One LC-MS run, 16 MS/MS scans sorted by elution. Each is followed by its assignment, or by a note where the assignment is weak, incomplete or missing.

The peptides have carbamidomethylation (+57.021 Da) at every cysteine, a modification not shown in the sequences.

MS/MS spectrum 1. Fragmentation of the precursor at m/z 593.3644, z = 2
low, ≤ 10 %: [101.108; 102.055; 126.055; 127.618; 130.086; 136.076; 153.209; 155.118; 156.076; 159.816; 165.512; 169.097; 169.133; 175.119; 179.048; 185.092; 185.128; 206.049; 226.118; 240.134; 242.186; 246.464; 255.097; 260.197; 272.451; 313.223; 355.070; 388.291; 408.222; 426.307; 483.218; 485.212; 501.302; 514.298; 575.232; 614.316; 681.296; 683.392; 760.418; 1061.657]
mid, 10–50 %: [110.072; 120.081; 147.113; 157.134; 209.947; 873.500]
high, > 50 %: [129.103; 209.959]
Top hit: AIKIQEDKIK
Confidence: 0.90
Mods: none
Mass error: +1.2 ppm
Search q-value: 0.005
Fragment ions:
imm. K	101.108
imm. E	102.055
y(1)-H2O	129.103
y(1)-NH3	130.086
y(1)	147.113
a(2)	157.134
b(2)	185.128
y(2)-H2O	242.186
y(2)	260.197
b(3)	313.223
y(3)	388.291
b(4)	426.307
y(8)++	501.302
y(6)	760.418
y(7)	873.500

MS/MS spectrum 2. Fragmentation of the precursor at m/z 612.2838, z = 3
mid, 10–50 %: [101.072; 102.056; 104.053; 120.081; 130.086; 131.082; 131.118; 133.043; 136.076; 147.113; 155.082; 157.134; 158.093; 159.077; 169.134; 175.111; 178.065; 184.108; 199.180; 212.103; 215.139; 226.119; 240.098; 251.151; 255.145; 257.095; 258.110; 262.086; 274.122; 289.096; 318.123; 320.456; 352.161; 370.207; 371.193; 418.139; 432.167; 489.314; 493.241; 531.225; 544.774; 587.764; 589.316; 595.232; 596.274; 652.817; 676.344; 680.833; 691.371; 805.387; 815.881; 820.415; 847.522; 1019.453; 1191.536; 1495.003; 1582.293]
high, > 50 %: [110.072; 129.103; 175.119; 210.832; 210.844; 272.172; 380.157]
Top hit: ICQELPNCESDSRVK
Confidence: 0.98
Mods: only the fixed ones
Mass error: -2.9 ppm
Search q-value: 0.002
Fragment ions:
imm. Q	101.072
imm. E	102.056
y(1)-H2O	129.103
y(1)-NH3	130.086
imm. C(cam)	133.043
y(1)	147.113
b(2)	274.122
y(4)	489.314
b(4)	531.225
y(10)-NH3++	587.764
y(10)++	596.274
y(11)++	652.817
y(6)	691.371
y(7)	820.415
y(10)	1191.536

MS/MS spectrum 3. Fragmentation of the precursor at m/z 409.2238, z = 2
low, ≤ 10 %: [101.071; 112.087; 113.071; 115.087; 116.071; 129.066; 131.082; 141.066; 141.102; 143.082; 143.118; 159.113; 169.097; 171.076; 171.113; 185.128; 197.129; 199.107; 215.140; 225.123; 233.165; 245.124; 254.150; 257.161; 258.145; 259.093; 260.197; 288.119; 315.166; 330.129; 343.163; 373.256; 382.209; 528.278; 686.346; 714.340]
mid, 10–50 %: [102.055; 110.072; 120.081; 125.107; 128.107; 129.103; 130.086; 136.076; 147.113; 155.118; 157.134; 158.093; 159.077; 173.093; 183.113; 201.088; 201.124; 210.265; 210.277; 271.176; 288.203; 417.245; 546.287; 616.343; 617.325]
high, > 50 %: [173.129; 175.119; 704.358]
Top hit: LSAEELR
Confidence: 0.98
Mods: none
Mass error: -1.3 ppm
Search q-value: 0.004
Fragment ions:
imm. E	102.055
imm. R-NH3	112.087
internal SA-CO	131.082
internal SA-H2O	141.066
y(1)-NH3	158.093
internal SA	159.077
internal AE-CO	173.093
a(2)	173.129
y(1)	175.119
b(2)-H2O	183.113
internal AE	201.088
b(2)	201.124
b(3)-H2O	254.150
internal EE	259.093
y(2)-NH3	271.176
internal SAE	288.119
y(2)	288.203
internal AEE	330.129
y(3)	417.245
y(4)-H2O	528.278
y(4)	546.287
y(5)	617.325
y(6)-H2O	686.346
y(6)	704.358

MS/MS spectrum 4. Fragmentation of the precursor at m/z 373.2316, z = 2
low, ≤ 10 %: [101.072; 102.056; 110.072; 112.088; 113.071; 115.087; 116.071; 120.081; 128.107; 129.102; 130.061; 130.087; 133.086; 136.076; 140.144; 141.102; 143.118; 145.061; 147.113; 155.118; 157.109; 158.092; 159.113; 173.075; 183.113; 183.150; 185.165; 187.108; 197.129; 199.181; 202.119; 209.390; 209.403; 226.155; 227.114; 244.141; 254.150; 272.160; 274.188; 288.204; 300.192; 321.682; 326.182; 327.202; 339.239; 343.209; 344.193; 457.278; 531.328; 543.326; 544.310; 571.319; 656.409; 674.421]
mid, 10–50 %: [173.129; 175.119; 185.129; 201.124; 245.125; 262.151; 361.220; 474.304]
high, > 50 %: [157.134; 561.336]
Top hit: ALSIVSR
Confidence: 0.50
Competing matches: ALSLVSR (0.50)
Fragment ions for the leading candidate:
imm. R-NH3	112.088
y(1)-H2O	157.109
a(2)	157.134
y(1)-NH3	158.092
internal VS-CO	159.113
internal LS-CO	173.129
y(1)	175.119
internal LS-H2O	183.113
b(2)	185.129
internal VS	187.108
internal LS	201.124
y(2)-H2O	244.141
y(2)-NH3	245.125
b(3)-H2O	254.150
y(2)	262.151
b(3)	272.160
internal SIV	300.192
y(3)-H2O	343.209
y(3)-NH3	344.193
y(3)	361.220
y(4)-NH3	457.278
y(4)	474.304
y(5)-H2O	543.326
y(5)-NH3	544.310
y(5)	561.336
y(6)-H2O	656.409
y(6)	674.421

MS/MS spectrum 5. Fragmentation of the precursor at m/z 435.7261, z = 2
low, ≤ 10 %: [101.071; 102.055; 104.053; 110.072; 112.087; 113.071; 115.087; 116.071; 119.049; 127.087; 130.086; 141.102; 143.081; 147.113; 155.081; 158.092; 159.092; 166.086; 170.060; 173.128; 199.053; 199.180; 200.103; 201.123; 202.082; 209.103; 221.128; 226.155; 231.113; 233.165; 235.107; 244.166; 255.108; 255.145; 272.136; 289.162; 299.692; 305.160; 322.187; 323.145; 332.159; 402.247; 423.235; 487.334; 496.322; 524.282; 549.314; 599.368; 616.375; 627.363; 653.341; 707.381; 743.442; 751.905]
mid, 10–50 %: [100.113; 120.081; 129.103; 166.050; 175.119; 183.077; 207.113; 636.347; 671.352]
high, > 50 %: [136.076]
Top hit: YASFINR
Confidence: 0.95
Mods: none
Mass error: -2.2 ppm
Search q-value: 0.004
Fragment ions:
imm. R-NH3	112.087
imm. F	120.081
imm. Y	136.076
y(1)-NH3	158.092
y(1)	175.119
a(2)	207.113
b(2)	235.107
y(2)-NH3	272.136
y(2)	289.162
y(3)	402.247
y(4)	549.314
y(5)	636.347
y(6)	707.381

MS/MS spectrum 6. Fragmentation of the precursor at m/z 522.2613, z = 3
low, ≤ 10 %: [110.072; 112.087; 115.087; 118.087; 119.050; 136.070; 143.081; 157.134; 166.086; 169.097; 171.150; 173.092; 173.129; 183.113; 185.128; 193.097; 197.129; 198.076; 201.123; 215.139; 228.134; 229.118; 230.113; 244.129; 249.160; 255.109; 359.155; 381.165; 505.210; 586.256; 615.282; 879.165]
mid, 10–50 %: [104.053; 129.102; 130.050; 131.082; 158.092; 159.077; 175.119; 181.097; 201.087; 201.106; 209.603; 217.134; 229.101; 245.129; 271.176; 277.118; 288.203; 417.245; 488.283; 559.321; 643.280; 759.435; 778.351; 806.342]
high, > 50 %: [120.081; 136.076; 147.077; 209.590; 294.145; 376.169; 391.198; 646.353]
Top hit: no confident match

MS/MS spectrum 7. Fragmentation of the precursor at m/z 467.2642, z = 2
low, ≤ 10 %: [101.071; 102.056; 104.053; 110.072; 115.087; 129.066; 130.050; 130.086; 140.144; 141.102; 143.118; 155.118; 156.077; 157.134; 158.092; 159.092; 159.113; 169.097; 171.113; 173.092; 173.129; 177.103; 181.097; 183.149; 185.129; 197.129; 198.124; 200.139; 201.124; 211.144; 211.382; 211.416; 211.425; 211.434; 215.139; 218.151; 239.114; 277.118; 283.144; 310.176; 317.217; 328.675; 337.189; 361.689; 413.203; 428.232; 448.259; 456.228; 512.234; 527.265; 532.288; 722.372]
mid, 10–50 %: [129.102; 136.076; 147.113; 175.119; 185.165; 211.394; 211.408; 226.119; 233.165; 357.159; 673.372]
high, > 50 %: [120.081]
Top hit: FIPQMVAK
Confidence: 0.90
Mods: none
Mass error: -1.6 ppm
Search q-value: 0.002
Fragment ions:
imm. Q	101.071
imm. M	104.053
imm. F	120.081
y(1)-H2O	129.102
y(1)-NH3	130.086
internal VA-CO	143.118
y(1)	147.113
internal VA	171.113
internal IP-CO	183.149
internal PQ-CO	198.124
y(2)-H2O	200.139
y(2)-NH3	201.124
internal IP	211.144
y(2)	218.151
internal PQ	226.119
a(2)	233.165
y(3)	317.217
y(6)-NH3++	328.675
y(6)++	337.189
internal PQM	357.159
y(4)	448.259
internal PQMV	456.228
internal PQMVA	527.265
y(6)	673.372

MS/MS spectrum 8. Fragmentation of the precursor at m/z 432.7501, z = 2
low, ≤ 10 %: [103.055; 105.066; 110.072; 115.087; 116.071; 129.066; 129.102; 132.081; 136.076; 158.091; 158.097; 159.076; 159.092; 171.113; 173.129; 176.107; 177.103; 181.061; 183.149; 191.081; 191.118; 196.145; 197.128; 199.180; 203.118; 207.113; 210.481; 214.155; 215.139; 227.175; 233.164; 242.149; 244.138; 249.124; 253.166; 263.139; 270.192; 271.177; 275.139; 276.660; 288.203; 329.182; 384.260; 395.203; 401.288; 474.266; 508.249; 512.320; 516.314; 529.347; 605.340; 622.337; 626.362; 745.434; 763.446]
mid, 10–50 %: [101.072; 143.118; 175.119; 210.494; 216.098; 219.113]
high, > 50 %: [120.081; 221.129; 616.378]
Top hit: TFSQLLR
Confidence: 0.75
Competing matches: FTSQLLR (0.25)
Fragment ions for the leading candidate:
imm. Q	101.072
imm. F	120.081
y(1)-NH3	158.091
y(1)	175.119
internal LL-CO	199.180
internal QL-CO	214.155
internal SQ	216.098
a(2)	221.129
internal LL	227.175
internal QL	242.149
b(2)	249.124
y(2)-H2O	270.192
y(2)-NH3	271.177
y(2)	288.203
internal SQL	329.182
y(3)-NH3	384.260
y(3)	401.288
y(4)-NH3	512.320
y(4)	529.347
y(5)	616.378
y(6)-H2O	745.434
y(6)	763.446

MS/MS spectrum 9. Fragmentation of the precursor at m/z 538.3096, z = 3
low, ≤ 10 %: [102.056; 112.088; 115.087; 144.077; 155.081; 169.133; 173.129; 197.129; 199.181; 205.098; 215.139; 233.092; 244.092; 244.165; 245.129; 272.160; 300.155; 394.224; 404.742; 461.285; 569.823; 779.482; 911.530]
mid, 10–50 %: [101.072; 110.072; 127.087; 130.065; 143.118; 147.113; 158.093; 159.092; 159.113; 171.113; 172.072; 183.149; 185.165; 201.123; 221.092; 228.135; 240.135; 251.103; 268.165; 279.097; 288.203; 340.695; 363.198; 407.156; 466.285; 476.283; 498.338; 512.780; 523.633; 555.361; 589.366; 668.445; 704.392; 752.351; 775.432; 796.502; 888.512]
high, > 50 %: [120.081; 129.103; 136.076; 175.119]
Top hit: TDRRPVLADIISTR
Confidence: 0.99
Mods: none
Mass error: +0.8 ppm
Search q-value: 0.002
Fragment ions:
imm. R-NH3	112.088
y(1)-NH3	158.093
y(1)	175.119
y(3)	363.198
y(12)+++	466.285
y(4)	476.283
b(9)++	512.780
y(5)	589.366
y(6)	704.392
y(7)	775.432
y(8)	888.512

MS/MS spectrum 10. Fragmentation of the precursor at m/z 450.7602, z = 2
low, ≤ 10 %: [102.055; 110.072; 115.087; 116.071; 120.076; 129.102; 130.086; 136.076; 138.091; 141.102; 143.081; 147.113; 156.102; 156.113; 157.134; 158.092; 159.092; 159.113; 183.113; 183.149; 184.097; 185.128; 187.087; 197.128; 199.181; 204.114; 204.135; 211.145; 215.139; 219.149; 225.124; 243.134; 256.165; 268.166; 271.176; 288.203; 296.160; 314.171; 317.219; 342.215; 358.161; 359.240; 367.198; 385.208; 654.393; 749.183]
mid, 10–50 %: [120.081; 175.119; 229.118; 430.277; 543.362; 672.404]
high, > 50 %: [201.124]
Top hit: DLELAALR
Confidence: 0.95
Mods: none
Mass error: -2.0 ppm
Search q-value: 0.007
Fragment ions:
imm. E	102.055
internal AA-CO	115.087
internal AA	143.081
internal LA-CO	157.134
y(1)-NH3	158.092
y(1)	175.119
internal LA	185.128
a(2)	201.124
internal LE-CO	215.139
internal LE-H2O	225.124
b(2)	229.118
internal LE	243.134
internal LAA	256.165
y(2)-NH3	271.176
y(2)	288.203
internal ELA-H2O	296.160
internal ELA	314.171
y(3)-NH3	342.215
b(3)	358.161
y(3)	359.240
internal ELAA	385.208
y(4)	430.277
y(5)	543.362
y(6)-H2O	654.393
y(6)	672.404

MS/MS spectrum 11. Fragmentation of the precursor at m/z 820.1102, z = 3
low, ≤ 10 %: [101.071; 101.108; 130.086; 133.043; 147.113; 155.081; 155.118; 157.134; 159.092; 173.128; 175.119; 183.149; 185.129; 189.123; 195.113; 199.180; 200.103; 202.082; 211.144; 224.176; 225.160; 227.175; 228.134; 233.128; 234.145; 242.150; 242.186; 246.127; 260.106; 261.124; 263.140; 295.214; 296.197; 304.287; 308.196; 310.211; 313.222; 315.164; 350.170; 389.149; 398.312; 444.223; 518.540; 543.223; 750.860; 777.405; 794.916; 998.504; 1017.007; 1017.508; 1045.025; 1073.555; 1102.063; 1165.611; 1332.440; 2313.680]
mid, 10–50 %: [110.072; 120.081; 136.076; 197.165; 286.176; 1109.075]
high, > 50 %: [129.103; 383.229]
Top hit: unassigned

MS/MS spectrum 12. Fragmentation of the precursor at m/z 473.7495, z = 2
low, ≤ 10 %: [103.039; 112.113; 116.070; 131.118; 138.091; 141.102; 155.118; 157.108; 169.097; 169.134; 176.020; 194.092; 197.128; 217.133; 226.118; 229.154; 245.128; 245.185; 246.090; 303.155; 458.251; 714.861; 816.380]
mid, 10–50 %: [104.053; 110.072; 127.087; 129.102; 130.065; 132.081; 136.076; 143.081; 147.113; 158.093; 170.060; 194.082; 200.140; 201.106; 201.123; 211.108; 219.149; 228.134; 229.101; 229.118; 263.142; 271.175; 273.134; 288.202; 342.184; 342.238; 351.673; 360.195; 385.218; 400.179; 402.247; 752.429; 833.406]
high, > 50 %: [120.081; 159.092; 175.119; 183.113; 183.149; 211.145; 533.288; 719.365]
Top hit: LNWMNLR
Confidence: 0.98
Mods: none
Mass error: -1.1 ppm
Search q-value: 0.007
Fragment ions:
imm. M	104.053
y(1)-H2O	157.108
y(1)-NH3	158.093
imm. W	159.092
y(1)	175.119
a(2)	200.140
b(2)-NH3	211.108
b(2)	228.134
internal MN	246.090
y(2)-NH3	271.175
y(2)	288.202
y(5)-NH3++	351.673
y(3)-NH3	385.218
y(3)	402.247
y(4)	533.288
y(5)	719.365
y(6)-NH3	816.380
y(6)	833.406

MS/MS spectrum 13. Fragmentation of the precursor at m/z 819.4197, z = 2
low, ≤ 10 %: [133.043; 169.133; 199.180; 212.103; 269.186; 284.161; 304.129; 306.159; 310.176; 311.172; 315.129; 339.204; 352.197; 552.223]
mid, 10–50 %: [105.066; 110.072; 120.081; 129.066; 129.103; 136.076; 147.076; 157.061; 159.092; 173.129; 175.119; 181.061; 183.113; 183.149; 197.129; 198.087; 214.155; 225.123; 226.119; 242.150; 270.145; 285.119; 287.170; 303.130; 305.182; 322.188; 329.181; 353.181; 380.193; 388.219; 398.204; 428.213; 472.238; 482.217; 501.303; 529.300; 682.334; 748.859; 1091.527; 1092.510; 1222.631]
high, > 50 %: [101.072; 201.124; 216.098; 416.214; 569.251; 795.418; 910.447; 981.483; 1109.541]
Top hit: QSSILAKLM(ox)DNVM(ox)R
Confidence: 0.55
Fragment ions:
a(1)	101.072
y(1)	175.119
b(2)-H2O	198.087
b(2)	216.098
b(3)-H2O	285.119
b(3)	303.130
a(4)	388.219
b(4)-H2O	398.204
b(4)	416.214
a(5)	501.303
b(5)	529.300
y(9)-H2O	1091.527
y(9)-NH3	1092.510
y(9)	1109.541
y(10)	1222.631

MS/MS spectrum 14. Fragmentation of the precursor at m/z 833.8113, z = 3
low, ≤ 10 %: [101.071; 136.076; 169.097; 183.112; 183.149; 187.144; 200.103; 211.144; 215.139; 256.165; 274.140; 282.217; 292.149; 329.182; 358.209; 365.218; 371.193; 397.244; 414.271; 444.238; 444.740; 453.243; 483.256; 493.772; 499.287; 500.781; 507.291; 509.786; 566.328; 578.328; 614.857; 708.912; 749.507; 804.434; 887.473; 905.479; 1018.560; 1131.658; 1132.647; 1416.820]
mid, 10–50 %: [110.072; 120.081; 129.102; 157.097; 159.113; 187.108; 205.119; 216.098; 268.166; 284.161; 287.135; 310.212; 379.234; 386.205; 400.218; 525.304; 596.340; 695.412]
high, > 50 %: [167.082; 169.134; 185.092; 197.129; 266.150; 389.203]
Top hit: no confident match

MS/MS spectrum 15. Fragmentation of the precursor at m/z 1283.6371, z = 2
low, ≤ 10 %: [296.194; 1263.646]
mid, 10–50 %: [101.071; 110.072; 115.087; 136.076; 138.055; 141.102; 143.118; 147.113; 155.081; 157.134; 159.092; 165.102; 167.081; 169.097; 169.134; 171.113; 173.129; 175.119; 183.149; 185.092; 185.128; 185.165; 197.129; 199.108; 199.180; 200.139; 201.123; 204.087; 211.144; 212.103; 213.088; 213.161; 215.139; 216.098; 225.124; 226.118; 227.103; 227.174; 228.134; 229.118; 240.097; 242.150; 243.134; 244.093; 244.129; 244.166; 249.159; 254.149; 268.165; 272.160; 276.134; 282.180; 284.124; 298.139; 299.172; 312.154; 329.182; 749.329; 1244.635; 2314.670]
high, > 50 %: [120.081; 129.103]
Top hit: unidentified

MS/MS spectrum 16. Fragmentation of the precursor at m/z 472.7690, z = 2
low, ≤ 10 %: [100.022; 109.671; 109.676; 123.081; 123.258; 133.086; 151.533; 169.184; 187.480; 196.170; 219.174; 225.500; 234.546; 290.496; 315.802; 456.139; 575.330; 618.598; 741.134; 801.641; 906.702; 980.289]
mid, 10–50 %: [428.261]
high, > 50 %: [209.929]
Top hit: no confident match

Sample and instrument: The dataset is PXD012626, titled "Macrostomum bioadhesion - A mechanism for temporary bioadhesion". Organism of origin: Macrostomum lignano. Sample conditions: strain: DV1. The protein sample was treated with trypsin for digestion. Instrument: Q Exactive, HCD.